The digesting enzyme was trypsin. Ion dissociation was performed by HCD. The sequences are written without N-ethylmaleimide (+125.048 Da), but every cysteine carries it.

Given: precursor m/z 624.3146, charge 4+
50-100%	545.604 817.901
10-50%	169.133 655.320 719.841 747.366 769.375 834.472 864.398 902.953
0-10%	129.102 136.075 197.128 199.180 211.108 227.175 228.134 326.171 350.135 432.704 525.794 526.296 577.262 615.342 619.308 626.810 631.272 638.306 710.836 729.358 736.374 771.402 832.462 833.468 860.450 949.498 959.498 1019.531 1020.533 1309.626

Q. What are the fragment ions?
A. [(638.306, "y4"), (864.398, "y6 +PE"), (432.704, "y6^2+"), (626.810, "y9^2+ +PYK"), (1309.626, "y10 +G"), (655.320, "y10^2+"), (719.841, "y11^2+ +E"), (769.375, "y12^2+ +V"), (817.901, "y13^2+ +P"), (545.604, "y13^3+"), (902.953, "y15^2+ +GL"), (959.498, "y16^2+ +L"), (228.134, "b2 +VQ"), (577.262, "b5 +ADY"), (747.366, "b7 +LG"), (860.450, "b8 +L"), (710.836, "y11-18^2+"), (211.108, "b2-17"), (729.358, "b7-18"), (832.462, "a8"), (169.133, "int(PV-28)"), (197.128, "int(PV)"), (326.171, "int(PVE)"), (350.135, "int(ADY)"), (136.075, "imm(Y)")]

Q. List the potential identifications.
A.
1. VQADYLGLPVEGPYKPEHYRY: firm, 99%

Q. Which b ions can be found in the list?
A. b2, b5, b7 and b8.

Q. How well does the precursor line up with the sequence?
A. Against the calculated m/z of 624.3155, the error is -1.4 ppm.

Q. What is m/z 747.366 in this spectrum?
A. The peak at m/z 747.366 is b7: the first 7 residues (VQADYLG), charge 1+.

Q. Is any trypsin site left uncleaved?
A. 1; cleavage was missed after R20.